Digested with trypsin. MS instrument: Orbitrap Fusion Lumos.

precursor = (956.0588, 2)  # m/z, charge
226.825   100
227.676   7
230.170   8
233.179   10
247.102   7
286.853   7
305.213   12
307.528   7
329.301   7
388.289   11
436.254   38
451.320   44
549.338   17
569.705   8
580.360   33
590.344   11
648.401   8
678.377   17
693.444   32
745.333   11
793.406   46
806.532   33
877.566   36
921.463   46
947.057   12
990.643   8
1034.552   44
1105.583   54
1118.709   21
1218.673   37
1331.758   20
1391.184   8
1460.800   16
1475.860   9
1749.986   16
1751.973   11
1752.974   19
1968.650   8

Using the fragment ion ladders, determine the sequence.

The precursor at m/z 956.0588 with charge 2+ has a neutral mass of 1910.103 Da.

y ions: C-terminus first, starting mass water plus a proton (19.018):
y1 451.320: +432.302 = K(+304.21)
y2 580.360: +129.040 = E
y3 693.444: +113.084 = L/I
y4 806.532: +113.088 = L/I
y5 877.566: +71.034 = A
y6 990.643: +113.077 = L/I
y7 1118.709: +128.066 = Q
y ion 1475.860: +357.151 = residues left unassigned
What is left from the last y ion to MH+: 435.25 = M with the terminal +304.21

The b series goes from the N-terminus, and its starting value is a proton (1.007):
b1 436.254: +435.247 = M with the terminal +304.21
b2 549.338: +113.084 = L/I
b3 678.377: +129.039 = E
b4 793.406: +115.029 = D
b5 921.463: +128.057 = Q
b6 1034.552: +113.089 = L/I
b7 1105.583: +71.031 = A
b8 1218.673: +113.090 = L/I
b9 1331.758: +113.085 = L/I
b10 1460.800: +129.042 = E
Last b -> MH+ - H2O (whole peptide): 432.30 = K(+304.21)

Record: peptide (tmtpro)-MLEDQLALLEK(tmtpro), matched; mass 1910.104 Da, calculated. Telling L from I takes more than these masses.

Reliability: 0.90
Other candidates: (tmtpro)-MLEDQLAILEK(tmtpro) - 0.10
Peak labels (top candidate): 451.32 y(1); 580.36 y(2); 693.44 y(3); 806.53 y(4); 877.57 y(5); 990.64 y(6); 1118.71 y(7); 1475.86 y(10); 436.25 b(1); 549.34 b(2); 678.38 b(3); 793.41 b(4); 921.46 b(5); 1034.55 b(6); 1105.58 b(7); 1218.67 b(8); 1331.76 b(9); 1460.80 b(10); 947.06 p-H2O^2+; 305.21 cleaved tag